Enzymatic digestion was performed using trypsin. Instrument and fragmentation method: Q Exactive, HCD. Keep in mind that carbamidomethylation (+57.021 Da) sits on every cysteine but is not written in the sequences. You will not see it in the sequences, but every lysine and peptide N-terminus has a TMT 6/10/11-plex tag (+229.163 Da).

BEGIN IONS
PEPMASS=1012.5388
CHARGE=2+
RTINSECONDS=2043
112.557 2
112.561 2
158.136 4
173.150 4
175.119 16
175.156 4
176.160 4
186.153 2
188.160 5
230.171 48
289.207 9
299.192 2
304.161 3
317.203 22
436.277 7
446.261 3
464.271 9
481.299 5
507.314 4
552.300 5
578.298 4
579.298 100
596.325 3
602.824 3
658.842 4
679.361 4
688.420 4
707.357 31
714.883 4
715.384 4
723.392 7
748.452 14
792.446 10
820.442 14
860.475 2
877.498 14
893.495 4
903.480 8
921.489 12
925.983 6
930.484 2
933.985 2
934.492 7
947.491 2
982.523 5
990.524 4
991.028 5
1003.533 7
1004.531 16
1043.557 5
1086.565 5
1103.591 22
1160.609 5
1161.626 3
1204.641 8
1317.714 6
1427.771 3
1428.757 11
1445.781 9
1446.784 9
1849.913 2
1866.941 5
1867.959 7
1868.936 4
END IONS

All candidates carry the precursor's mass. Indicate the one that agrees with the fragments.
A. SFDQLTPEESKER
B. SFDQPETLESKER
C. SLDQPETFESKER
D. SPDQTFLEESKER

SFDQLTPEESKER, choice A. A count of matched b and y ions gives 17 for A, 11 for B, 5 for C and 5 for D.

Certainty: 99%
What each peak is: {"175.12": "y1+", "230.17": "tag ion", "289.21": "a1+", "304.16": "y2+", "317.20": "b1+", "436.28": "a2+", "446.26": "b2-H2O+", "464.27": "b2+", "552.30": "y7++", "579.30": "b3+", "602.82": "y8++", "679.36": "a4+", "707.36": "b4+", "714.88": "y10-NH3++", "715.38": "y10-NH3++ iso1", "723.39": "y10++", "748.45": "y4+", "792.45": "a5+", "820.44": "b5+", "860.48": "y5-NH3+", "877.50": "y5+", "893.50": "a6+", "903.48": "b6-H2O+", "921.49": "b6+", "1003.53": "parent-H2O++", "1086.57": "y7-NH3+", "1103.59": "y7+", "1204.64": "y8+", "1317.71": "y9+", "1427.77": "y10-H2O+", "1428.76": "y10-NH3+", "1445.78": "y10+", "1446.78": "y10+ iso1"}